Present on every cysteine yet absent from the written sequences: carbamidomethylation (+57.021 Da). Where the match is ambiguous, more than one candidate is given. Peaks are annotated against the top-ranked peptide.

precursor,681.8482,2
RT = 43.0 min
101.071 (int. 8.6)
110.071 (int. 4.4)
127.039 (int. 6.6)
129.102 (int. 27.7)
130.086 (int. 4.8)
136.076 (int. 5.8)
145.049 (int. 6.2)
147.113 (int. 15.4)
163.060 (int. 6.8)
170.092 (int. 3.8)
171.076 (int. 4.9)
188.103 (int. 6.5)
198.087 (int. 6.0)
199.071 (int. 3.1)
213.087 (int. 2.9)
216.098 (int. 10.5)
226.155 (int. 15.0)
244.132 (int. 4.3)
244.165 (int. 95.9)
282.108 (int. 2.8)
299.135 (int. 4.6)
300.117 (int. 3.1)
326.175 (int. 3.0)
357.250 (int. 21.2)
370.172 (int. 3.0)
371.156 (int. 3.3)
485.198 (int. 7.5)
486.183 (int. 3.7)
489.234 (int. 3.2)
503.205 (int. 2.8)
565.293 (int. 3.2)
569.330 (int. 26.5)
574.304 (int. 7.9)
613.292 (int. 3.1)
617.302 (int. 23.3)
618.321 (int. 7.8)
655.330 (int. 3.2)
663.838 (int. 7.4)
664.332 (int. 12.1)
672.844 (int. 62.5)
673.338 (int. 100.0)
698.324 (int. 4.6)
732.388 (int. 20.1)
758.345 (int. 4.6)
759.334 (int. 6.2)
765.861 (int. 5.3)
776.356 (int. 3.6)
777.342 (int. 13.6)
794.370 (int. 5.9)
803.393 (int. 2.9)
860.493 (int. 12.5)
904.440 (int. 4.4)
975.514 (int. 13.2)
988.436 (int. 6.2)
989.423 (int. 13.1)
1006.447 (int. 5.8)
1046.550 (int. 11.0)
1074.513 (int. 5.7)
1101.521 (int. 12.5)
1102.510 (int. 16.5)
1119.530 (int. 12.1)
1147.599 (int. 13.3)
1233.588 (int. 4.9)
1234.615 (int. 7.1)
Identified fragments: [(101.071, "a1"), (129.102, "y1-H2O"), (130.086, "y1-NH3"), (136.076, "Imm-Y"), (147.113, "y1"), (188.103, "a2"), (198.087, "b2-H2O"), (199.071, "b2-NH3"), (213.087, "int(PD)"), (216.098, "b2"), (226.155, "y2-H2O"), (244.165, "y2"), (299.135, "b3-H2O"), (300.117, "b3-NH3"), (357.250, "y3"), (370.172, "b4-H2O"), (371.156, "b4-NH3"), (485.198, "b5-H2O"), (486.183, "b5-NH3"), (489.234, "int(YPDL)"), (503.205, "b5"), (565.293, "y10-H2O++"), (569.330, "y5"), (574.304, "y10++"), (613.292, "b6-H2O"), (672.844, "prec-H2O++"), (673.338, "prec-NH3++"), (732.388, "y6"), (776.356, "b7-H2O"), (777.342, "b7-NH3"), (794.370, "b7"), (860.493, "y7"), (975.514, "y8"), (988.436, "b9-H2O"), (989.423, "b9-NH3"), (1006.447, "b9"), (1046.550, "y9"), (1101.521, "b10-H2O"), (1102.510, "b10-NH3"), (1119.530, "b10"), (1147.599, "y10")]
Hits:
1) QSTADKYPDLPK (near certain)
PTMs: none; Error: -0.6 ppm; Matched intensity: 81%; Bonds covered: 9 of 11; Order taken from the database: Q1-S2, P8-D9

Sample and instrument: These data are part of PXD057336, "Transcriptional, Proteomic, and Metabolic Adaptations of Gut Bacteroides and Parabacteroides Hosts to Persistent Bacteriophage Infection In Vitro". Peptides were produced with trypsin as the protease. Instrument used: Orbitrap Exploris 480. Fragmentation used: HCD.